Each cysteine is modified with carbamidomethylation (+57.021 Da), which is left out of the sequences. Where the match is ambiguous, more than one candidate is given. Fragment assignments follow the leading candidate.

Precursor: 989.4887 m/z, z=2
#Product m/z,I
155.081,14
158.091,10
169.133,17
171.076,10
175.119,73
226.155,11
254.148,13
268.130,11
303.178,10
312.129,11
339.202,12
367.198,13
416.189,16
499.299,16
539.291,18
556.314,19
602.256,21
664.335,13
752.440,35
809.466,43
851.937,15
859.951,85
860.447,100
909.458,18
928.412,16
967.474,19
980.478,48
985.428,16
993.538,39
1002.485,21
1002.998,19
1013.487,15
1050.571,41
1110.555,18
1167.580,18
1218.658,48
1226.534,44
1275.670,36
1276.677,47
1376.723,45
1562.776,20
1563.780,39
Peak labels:
155.081,internal GP
158.091,y1-17
171.076,internal GP(ox)
175.119,y1
254.148,internal GPV
303.178,y3
416.189,b4
499.299,y5
539.291,y6-17
556.314,y6
602.256,b6
752.440,y8
809.466,y9
859.951,y19^2
860.447,y19^2 13C
928.412,b10
980.478,precursor-18^2
985.428,b11
993.538,y11
1050.571,y12
1218.658,y14
1226.534,b14
1275.670,y15
1276.677,y15 13C
1376.723,y16
1562.776,y18
Candidates, best first:
  SGDRGETGPAGP(ox)AGPVGPVGAR (75%)

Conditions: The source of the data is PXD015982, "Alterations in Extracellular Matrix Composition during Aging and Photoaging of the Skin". Biological source: Homo sapiens. Sample conditions: material: skin, inner arm (sun-protected). The protease used was trypsin. The instrument was LTQ Orbitrap Velos.